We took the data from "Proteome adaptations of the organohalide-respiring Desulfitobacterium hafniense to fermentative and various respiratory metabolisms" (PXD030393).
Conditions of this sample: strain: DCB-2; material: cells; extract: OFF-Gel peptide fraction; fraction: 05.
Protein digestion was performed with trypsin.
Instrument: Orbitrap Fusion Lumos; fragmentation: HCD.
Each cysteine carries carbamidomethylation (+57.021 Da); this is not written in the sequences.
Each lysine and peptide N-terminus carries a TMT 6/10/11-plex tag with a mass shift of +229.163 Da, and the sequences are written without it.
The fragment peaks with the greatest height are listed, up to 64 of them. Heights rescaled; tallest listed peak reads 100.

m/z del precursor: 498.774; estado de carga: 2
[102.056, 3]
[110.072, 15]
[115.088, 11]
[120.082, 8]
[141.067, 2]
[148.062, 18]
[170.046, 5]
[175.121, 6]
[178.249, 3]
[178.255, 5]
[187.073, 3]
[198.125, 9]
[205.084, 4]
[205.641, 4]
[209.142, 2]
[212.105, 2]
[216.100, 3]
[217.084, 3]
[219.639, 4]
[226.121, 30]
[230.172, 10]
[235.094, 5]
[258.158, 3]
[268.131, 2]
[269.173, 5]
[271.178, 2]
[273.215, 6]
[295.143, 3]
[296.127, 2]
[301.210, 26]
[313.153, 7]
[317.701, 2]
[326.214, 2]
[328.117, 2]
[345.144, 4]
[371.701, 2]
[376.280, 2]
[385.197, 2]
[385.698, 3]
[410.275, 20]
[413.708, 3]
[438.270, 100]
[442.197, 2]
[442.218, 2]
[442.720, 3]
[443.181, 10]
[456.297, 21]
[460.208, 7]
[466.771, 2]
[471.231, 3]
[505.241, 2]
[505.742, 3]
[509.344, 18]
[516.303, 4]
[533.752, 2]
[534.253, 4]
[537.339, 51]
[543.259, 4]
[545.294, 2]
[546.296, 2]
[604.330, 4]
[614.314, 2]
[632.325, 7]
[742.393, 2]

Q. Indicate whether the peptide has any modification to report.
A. No, there is none to report.

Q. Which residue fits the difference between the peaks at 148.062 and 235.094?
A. That is a gap of 87.032, so it matches serine (S) (residue mass 87.032).

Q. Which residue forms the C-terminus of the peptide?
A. Glutamate, i.e. E.

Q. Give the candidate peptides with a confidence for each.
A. AHVPQSE
Estimated confidence: very strong

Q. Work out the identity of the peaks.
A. 438.270: b2 | 537.339: b3 | 226.121: int. PQ | 301.210: b1 | 410.275: a2 | 509.344: a3 | 148.062: y1 | 110.072: imm(H) | 443.181: y4-NH3 | 230.172: cleaved tag | 198.125: int. PQ-CO | 460.208: y4 | 313.153: int. PQS | 273.215: a1 | 235.094: y2 | 345.144: y3-H2O | 102.056: imm(E) | 295.143: int. PQS-H2O | 216.100: int. QS | 217.084: y2-H2O | 442.197: y4-H2O | 317.701: b4 2+

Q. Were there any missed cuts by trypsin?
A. The peptide contains none.

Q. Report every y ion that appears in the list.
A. y1, y2 and y4.

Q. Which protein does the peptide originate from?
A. Elongation factor G (Dhaf_2972, B8FYS2), residues 621 to 627.